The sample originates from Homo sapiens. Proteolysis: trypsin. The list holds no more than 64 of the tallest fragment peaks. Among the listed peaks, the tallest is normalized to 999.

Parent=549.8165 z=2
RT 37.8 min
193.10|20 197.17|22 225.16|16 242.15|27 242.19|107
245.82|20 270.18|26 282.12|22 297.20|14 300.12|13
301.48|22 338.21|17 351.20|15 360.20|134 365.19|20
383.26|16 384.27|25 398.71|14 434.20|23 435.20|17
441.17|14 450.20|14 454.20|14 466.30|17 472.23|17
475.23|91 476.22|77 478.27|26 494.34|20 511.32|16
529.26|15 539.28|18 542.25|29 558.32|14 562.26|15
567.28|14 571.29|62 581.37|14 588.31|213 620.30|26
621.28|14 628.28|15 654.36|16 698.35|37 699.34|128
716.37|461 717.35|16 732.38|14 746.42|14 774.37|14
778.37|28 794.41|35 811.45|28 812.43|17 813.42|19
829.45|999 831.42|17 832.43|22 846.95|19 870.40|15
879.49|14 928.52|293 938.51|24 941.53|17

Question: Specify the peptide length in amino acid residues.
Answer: It contains 9 residues.

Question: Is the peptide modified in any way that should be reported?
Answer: Yes, specifically carbamidomethylation on the N-terminus.

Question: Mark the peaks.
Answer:
int. LQ 242.15
a2+ 242.19
b2+ 270.18
y3+ 360.20
b3+ 383.26
y4+ 475.23
b4+ 511.32
y5-NH3+ 571.29
y5+ 588.31
y6-H2O+ 698.35
y6-NH3+ 699.34
y6+ 716.37
y7-H2O+ 811.45
y7-NH3+ 812.43
y7+ 829.45
y8+ 928.52

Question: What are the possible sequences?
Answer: [Carbamidomethyl]-IVLQIDNAR (85%)